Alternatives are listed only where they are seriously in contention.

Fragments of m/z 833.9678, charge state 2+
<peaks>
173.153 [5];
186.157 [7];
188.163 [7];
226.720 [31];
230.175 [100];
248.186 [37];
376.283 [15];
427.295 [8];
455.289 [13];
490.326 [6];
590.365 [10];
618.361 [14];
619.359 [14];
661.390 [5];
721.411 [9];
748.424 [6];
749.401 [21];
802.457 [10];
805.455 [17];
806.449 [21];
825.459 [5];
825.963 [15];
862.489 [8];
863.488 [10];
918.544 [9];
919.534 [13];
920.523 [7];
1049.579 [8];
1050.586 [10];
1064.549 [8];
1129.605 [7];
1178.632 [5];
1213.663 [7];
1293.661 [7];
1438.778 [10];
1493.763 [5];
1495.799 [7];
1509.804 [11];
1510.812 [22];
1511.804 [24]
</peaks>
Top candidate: [TMT6plex]-PQYMIGSGNNK[TMT6plex], confident
PTMs: a TMT 6/10/11-plex tag on the N-terminus and a TMT 6/10/11-plex tag on K11 | Calculated monoisotopic mass: 1665.8914 Da | Error: +17.8 ppm | Cleavages seen: 8 of 10 | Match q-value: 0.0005 | Precursor neutral mass: 1665.921 Da | Order not shown by the fragments: P1-Q2, G8-N9
Identified fragments:
ion	m/z
y1	376.283
y2	490.326
y4	661.390
y5	748.424
y6	805.455
y7	918.544
y8	1049.579
b2	455.289
b3	618.361
b4	749.401
b5	862.489
a2	427.295
a3	590.365
a4	721.411
parent-NH3^2+	825.459
cleaved tag	230.175
y8 13C	1050.586

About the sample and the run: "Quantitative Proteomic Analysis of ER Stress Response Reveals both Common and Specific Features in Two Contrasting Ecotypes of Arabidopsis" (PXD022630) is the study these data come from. In terms of species, the sample is from Arabidopsis thaliana. Recorded for this sample: material: whole seedlings. Digestion: trypsin. The spectra come from Q Exactive, and fragmentation was by HCD.